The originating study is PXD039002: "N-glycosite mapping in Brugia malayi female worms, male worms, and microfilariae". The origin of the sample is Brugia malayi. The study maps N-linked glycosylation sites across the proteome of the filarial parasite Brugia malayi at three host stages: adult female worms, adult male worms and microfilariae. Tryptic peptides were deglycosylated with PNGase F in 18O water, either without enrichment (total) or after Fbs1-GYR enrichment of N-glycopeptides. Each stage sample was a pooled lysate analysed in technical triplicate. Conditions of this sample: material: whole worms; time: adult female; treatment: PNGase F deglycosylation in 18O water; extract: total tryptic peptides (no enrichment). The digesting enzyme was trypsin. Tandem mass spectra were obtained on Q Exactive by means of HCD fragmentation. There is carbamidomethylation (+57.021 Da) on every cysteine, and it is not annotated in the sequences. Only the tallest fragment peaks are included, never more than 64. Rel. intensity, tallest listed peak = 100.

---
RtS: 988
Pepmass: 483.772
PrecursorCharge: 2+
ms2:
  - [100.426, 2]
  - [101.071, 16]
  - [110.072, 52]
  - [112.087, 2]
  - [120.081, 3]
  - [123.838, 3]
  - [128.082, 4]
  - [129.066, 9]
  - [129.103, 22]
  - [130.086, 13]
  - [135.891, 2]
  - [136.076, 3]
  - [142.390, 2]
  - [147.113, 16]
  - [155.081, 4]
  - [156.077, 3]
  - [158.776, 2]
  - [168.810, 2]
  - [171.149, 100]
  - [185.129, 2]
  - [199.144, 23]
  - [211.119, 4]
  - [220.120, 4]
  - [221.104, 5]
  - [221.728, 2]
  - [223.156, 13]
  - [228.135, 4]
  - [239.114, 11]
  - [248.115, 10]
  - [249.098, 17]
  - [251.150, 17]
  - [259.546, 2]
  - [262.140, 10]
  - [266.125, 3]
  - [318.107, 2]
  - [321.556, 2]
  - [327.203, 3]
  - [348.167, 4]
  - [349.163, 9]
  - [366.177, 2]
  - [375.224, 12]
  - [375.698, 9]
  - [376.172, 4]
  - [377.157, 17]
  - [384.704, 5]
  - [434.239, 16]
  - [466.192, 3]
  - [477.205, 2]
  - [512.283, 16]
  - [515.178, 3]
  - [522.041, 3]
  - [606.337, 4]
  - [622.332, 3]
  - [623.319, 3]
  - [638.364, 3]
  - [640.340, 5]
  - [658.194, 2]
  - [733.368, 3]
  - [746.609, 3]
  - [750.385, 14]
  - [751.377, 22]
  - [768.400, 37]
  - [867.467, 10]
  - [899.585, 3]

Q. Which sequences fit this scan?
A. VVQQHLDK [99%]

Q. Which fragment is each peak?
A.
101.07  Imm-Q
110.07  Imm-H
129.10  y1-H2O
130.09  y1-NH3
147.11  y1
171.15  a2
199.14  b2
223.16  HL-CO internal
228.14  VQ internal
251.15  HL internal
262.14  y2
266.13  QH internal
327.20  b3
366.18  HLD internal
375.22  y3
375.70  y6-H2O 2+
384.70  y6 2+
434.24  y7 2+
512.28  y4
622.33  y5-H2O
623.32  y5-NH3
640.34  y5
750.39  y6-H2O
751.38  y6-NH3
768.40  y6
867.47  y7

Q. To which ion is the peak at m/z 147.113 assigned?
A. m/z 147.113 is labelled y1, which refers to the last residue (K), charge 1+.

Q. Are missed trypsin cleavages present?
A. No site was missed.

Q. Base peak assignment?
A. The ion a2 accounts for m/z 171.149: the first 2 residues (VV), charge 1+, minus CO.

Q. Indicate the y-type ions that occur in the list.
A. y1, y2, y3, y4, y5, y6 and y7.